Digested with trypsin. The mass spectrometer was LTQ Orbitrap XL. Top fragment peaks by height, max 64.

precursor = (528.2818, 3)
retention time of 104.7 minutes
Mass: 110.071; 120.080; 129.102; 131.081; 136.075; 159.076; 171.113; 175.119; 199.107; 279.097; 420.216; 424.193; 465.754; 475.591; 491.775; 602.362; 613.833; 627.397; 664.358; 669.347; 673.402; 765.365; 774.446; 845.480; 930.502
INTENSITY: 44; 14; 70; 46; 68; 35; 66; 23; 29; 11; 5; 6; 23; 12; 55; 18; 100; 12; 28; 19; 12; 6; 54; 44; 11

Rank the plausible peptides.
ASPTPFHATASLVQR
Posterior probability: 99%

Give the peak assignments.
y(1) 175.119, y(5) 602.362, y(6) 673.402, y(7) 774.446, y(8) 845.480, y(9) 2+ 491.775, y(11) 2+ 613.833, y(12) 2+ 664.358, y(13) 3+ 475.591, b(2) 159.076, a(2) 131.081, int. PT-CO 171.113, int. PT 199.107, Imm-H 110.071, Imm-F 120.080